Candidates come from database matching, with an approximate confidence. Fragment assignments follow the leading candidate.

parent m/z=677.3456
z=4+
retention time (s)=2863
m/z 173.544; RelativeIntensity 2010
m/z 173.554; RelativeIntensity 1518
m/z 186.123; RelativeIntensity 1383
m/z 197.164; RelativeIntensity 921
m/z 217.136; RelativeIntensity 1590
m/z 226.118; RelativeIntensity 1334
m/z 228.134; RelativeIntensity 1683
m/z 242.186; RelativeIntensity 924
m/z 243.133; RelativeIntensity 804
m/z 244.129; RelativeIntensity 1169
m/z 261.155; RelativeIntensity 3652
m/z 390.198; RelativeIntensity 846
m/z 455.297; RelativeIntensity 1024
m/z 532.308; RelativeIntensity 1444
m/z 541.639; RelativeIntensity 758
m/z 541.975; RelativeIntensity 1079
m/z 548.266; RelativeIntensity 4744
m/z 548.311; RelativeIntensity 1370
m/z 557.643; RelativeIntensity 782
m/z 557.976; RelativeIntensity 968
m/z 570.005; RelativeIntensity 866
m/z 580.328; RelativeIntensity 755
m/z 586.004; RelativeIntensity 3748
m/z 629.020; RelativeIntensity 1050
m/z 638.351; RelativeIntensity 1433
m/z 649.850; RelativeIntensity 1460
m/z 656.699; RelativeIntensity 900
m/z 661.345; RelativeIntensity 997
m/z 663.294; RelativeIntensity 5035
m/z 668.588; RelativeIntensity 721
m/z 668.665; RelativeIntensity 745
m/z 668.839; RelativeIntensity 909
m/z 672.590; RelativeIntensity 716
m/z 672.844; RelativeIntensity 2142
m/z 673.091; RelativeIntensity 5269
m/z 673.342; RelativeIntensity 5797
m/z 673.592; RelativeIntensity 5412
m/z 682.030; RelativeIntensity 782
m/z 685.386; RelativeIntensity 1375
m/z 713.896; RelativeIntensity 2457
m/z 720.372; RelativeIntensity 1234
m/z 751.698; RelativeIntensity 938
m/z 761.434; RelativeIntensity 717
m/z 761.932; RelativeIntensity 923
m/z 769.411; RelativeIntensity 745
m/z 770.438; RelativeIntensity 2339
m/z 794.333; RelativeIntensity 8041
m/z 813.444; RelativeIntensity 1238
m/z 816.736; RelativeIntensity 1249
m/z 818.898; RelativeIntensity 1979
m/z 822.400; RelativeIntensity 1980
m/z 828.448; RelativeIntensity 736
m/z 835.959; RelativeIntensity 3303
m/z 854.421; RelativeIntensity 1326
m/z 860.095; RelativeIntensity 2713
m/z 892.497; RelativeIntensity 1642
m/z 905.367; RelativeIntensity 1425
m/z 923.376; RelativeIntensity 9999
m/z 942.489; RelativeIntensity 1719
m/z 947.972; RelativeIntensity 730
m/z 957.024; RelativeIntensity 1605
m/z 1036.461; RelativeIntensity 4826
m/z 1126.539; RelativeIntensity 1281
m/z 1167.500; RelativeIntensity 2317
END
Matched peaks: 242.19 = KI internal | 243.13 = IE internal | 244.13 = y2-NH3 | 261.16 = y2 | 390.20 = y3 | 548.27 = y5 | 557.64 = b14³⁺ | 557.98 = b14³⁺ M+1 | 638.35 = b16³⁺ | 661.35 = precursor-CH4SO⁴⁺ | 663.29 = y6 | 672.84 = precursor-H2O⁴⁺ | 673.09 = precursor-NH3⁴⁺ | 673.34 = precursor-NH3⁴⁺ M+1 | 673.59 = precursor-NH3⁴⁺ M+2 | 682.03 = b17³⁺ | 720.37 = b18³⁺ | 794.33 = y7 | 835.96 = b14²⁺ | 860.10 = y22³⁺ | 892.50 = b15²⁺ | 905.37 = y8-H2O | 923.38 = y8 | 957.02 = b16²⁺ | 1036.46 = y9
Top candidate: KVNVVEQEKIDKLM[Oxidation]IEMDGTENK
Confidence: 90%
Chemical formula: C114H196N30O41S2; Monoisotopic mass: 2705.3616 Da; Share of listed intensity explained: 59%; Backbone bonds with an ion: 8 of 22; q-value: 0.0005; Precursor neutral mass: 2705.353 Da; Order not fixed by the main ion series: V2-M14, G19-T20, N22-K23

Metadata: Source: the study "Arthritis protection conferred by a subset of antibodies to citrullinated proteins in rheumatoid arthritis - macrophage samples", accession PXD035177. The sample was taken from Mus musculus. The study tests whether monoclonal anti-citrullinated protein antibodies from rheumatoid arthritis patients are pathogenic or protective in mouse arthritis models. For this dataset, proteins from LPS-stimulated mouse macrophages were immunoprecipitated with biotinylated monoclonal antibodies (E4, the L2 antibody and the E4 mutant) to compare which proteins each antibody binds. Sample details: material: macrophage protein extract; treatment: LPS stimulation overnight; dose: 500 ng/ml LPS; extract: immunoprecipitation with biotinylated monoclonal antibody. Proteins were cut into peptides with trypsin. For these measurements the instrument was Orbitrap Fusion Lumos and fragmentation was done by HCD.